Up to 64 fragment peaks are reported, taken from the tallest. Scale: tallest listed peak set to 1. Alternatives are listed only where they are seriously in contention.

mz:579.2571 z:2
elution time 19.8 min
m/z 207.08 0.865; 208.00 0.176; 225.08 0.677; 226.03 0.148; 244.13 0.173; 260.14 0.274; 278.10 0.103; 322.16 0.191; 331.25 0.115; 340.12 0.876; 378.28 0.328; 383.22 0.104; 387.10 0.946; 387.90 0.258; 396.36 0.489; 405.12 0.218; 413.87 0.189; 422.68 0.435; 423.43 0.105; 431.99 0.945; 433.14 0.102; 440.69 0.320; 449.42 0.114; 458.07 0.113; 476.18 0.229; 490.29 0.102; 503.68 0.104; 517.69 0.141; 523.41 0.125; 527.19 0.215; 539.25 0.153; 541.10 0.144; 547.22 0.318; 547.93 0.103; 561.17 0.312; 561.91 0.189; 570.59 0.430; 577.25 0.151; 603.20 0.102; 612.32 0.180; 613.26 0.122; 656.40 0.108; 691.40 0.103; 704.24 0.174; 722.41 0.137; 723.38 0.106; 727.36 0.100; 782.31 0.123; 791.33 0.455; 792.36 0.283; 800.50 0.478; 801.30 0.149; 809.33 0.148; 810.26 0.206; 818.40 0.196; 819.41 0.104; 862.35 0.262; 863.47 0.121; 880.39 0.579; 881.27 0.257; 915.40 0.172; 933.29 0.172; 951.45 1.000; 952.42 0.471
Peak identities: y2+ (207.08), y3+ (278.10), y9+ (818.40), b2+ (225.08), b3+ (340.12), b7+ (722.41), b8+ (809.33), b9+ (880.39), b9++ (440.69), b10+ (951.45), y3-H2O+ (260.14), y10-H2O+ (915.40), b3-H2O+ (322.16), b6-H2O+ (603.20), b7-H2O+ (704.24), b8-H2O+ (791.33), b9-H2O+ (862.35), y10+ or b10-H2O+ (933.29), prec-H2O++ (570.59), b8-H2O+ 13C (792.36), y9+ 13C (819.41), b9-H2O+ 13C (863.47), b9+ 13C (881.27), b10+ 13C (952.42)
Assignment: SHDPPSTSAATS
Assignment confidence: 99%
Could also be: none
Modifications: none
Formula: C46H72N14O21
Share of listed intensity explained: 48%
Backbone bonds with an ion: 6 of 11
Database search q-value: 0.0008
Measured neutral mass: 1156.500 Da

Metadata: Sample: Arabidopsis thaliana. Conditions of this sample: genotype: DCS5 overexpression (YFP tag); treatment: immunoprecipitation bait DCS5 (YFP tag). Proteolytic enzyme: trypsin. Acquisition: HCD on Orbitrap Fusion. Low-resolution MS/MS; allow 0.5 m/z on fragment masses.